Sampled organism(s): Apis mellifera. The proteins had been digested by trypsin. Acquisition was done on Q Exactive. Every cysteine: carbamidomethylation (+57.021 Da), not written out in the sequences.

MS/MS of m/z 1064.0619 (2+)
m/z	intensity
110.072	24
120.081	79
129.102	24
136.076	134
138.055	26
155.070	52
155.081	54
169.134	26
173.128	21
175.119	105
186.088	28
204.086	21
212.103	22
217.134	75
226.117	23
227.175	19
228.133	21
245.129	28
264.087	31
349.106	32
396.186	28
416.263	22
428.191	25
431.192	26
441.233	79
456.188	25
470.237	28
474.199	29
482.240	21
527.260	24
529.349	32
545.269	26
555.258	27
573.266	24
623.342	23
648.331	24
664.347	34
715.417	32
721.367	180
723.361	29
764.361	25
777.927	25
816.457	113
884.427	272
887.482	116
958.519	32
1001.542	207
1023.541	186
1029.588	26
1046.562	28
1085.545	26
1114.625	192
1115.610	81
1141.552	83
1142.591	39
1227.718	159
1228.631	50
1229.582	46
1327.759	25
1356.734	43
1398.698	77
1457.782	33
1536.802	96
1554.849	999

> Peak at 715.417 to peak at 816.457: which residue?
The difference is 101.040, which corresponds to threonine (T), residue mass 101.048.

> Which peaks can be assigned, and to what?
120.081	imm. F
129.102	a2
155.081	internal GP
175.119	y1
186.088	internal NA
217.134	internal PF-CO
227.175	internal LL
228.133	internal LN
245.129	internal PF
416.263	y3
441.233	internal PTEL
529.349	y4
545.269	a6
555.258	b6-H2O
573.266	b6
715.417	y6
777.927	y14^2+
816.457	y7
887.482	y8
1001.542	y9
1114.625	y10
1227.718	y11
1356.734	y12
1457.782	y13
1554.849	y14

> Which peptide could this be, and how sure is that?
VGDGPFPTELLNATGELLQR (0.99)

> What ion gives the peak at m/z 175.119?
The signal at m/z 175.119 is annotated y1: the last residue (R), charge 1+.

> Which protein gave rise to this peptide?
Adenylosuccinate synthetase (409299, A0A7M7R600), residues 298 to 317.

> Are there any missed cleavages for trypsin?
None present.

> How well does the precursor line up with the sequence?
We calculate m/z 1064.0577, so the error is +4.0 ppm.